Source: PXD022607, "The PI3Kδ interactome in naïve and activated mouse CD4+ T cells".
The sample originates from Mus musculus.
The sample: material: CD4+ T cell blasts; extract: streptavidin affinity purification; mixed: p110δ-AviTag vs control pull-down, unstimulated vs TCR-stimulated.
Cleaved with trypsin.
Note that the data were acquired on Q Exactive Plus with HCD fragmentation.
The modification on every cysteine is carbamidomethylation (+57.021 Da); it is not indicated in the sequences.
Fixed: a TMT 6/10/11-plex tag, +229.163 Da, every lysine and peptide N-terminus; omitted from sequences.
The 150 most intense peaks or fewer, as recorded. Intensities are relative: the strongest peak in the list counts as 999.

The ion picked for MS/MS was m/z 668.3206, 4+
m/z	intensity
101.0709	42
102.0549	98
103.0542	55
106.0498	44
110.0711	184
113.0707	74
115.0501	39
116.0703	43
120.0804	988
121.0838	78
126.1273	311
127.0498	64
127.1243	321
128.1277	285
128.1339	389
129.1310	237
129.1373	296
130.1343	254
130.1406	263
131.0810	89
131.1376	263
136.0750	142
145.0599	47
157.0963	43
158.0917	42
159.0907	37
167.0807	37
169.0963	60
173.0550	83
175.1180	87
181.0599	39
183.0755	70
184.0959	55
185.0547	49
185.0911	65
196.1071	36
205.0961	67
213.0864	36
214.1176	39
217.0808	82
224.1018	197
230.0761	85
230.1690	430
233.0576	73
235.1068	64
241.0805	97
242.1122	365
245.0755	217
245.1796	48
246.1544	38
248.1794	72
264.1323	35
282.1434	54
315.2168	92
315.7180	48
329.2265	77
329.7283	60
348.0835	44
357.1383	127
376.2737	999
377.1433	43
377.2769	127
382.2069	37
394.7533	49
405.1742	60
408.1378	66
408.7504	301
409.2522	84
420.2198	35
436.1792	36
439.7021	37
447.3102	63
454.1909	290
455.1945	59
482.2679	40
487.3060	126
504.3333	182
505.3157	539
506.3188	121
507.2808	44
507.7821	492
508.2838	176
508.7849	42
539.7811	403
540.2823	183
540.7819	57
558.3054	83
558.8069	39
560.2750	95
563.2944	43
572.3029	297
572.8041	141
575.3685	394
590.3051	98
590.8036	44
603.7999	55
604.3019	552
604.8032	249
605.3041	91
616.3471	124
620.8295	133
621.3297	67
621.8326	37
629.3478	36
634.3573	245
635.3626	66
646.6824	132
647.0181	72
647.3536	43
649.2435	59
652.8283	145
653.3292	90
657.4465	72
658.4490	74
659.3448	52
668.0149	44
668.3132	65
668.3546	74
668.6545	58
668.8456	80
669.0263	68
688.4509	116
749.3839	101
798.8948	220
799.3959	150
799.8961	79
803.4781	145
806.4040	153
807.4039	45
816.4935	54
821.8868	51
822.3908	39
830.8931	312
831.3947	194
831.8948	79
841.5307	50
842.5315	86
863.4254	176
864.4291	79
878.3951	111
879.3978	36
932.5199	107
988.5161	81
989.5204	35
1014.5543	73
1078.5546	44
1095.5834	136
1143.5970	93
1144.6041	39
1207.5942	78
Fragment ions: 376.2737: y1 | 505.3157: y2 | 634.3573: y3 | 749.3839: y4 | 806.4040: y5 | 863.4254: y6 | 816.4935: b3 | 408.7504: b3++ | 482.2679: b4++ | 1078.5546: b5 | 539.7811: b5++ | 1207.5942: b6 | 604.3019: b6++ | 652.8283: b7++ | 830.8931: b11++ | 487.3060: y2-H2O | 616.3471: y3-H2O | 1014.5543: b5-CH4SO | 1143.5970: b6-CH4SO | 821.8868: b11-H2O++ | 115.0501: internal GG | 127.0498: internal SG-H2O | 145.0599: internal SG | 157.0963: internal PS-CO | 167.0807: internal PS-H2O | 173.0550: internal GD | 185.0911: internal PS | 205.0961: internal FG | 217.0808: internal DE-CO | 224.1018: internal PSG-H2O | 230.0761: internal ND | 242.1122: internal PSG | 245.0755: internal DE | 264.1323: internal PPS-H2O | 282.1434: internal PPS | 357.1383: internal PSGD | 377.1433: internal GDFG | 454.1909: internal PPSGD | 102.0549: immonium E | 120.0804: immonium F | 230.1690: tag ion | 126.1273: reporter ion | 127.1243: reporter ion | 128.1277: reporter ion | 128.1339: reporter ion | 129.1310: reporter ion | 129.1373: reporter ion | 130.1343: reporter ion | 130.1406: reporter ion | 131.1376: reporter ion | 121.0838: immonium F 13C | 377.2769: y1 13C | 409.2522: b3++ 13C | 455.1945: internal PPSGD 13C | 506.3188: y2 13C | 540.2823: b5++ 13C | 540.7819: b5++ 13C2 | 604.8032: b6++ 13C | 605.3041: b6++ 13C2 | 635.3626: y3 13C | 653.3292: b7++ 13C | 807.4039: y5 13C | 822.3908: b11-H2O++ 13C | 831.3947: b11++ 13C | 831.8948: b11++ 13C2 | 864.4291: y6 13C | 1144.6041: b6-CH4SO 13C
First choice: KNDM(+15.99)DEPPSGDFGGDEEK
Confidence: very high, 99%
Other contenders: none
Mods: oxidation on M4; Elemental formula: C104[13C]12H179N24[15N]3O42S; Backbone bonds with an ion: 12 of 17; Protein: Chromodomain-helicase-DNA-binding protein 4 (Chd4, Q6PDQ2); Species: Mus musculus; Measured neutral mass: 2669.253 Da